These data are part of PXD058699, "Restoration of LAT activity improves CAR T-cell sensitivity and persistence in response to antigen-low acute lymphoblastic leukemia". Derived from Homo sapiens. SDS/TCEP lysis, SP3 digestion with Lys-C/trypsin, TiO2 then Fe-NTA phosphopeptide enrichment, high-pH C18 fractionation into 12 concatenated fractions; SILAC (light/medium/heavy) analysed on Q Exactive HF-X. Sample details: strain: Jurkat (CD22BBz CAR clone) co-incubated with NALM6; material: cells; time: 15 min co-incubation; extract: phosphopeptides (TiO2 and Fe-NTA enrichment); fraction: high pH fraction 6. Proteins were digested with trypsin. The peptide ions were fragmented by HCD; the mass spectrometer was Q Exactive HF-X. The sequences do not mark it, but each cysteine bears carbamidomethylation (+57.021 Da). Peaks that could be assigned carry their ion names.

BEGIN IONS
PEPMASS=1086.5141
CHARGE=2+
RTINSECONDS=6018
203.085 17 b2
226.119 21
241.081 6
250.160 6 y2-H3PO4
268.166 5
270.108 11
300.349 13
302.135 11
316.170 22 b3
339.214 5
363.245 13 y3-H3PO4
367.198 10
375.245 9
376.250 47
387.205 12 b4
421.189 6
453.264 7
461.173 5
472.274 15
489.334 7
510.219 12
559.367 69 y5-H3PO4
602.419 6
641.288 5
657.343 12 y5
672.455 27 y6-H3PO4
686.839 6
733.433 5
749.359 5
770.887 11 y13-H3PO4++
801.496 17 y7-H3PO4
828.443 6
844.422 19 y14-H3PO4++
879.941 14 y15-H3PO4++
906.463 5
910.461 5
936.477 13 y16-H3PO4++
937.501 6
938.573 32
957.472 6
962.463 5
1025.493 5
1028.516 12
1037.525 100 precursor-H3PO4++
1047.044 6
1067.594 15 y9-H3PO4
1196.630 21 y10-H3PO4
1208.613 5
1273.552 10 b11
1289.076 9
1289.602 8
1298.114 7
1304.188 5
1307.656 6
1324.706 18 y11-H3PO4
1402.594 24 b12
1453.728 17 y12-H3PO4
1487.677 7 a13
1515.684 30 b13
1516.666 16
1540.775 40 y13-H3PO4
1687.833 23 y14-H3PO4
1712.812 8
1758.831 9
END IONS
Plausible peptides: {"MALAFSEQEEHELPVLS[Phospho]R[Label:13C(6)]": "99%"}
Modified residues: phosphorylation on S17 and a heavy SILAC label on R18; Formula: C85[13C]6H145N24O33PS; Calculated monoisotopic mass: 2171.0066 Da; Cleavages seen: 6 of 17